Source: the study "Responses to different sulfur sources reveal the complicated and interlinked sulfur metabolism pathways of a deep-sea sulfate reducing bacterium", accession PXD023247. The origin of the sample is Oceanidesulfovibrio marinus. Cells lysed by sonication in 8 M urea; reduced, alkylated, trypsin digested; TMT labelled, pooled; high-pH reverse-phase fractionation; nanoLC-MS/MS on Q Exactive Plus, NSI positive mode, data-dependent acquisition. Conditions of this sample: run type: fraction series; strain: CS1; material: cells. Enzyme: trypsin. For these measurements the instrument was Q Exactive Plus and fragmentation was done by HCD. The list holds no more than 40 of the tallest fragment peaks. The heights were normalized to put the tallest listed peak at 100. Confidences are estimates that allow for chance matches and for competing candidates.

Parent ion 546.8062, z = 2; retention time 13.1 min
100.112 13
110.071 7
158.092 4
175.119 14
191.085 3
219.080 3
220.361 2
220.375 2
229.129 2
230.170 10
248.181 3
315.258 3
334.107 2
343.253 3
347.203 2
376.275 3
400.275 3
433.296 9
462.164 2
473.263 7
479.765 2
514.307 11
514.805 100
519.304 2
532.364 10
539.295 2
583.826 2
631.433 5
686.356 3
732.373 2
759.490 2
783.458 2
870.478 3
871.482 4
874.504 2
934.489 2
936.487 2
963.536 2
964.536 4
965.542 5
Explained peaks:
mz,ion
175.119,y1
343.253,b1
158.092,y1-NH3
229.129,y2-NH3
686.356,y7-CH4SO
783.458,b6-CH4SO
315.258,a1
514.805,precursor-CH4SO 2+
230.170,cleaved tag
Assignment: [TMT6plex]-LM[Oxidation]ATNAAR - low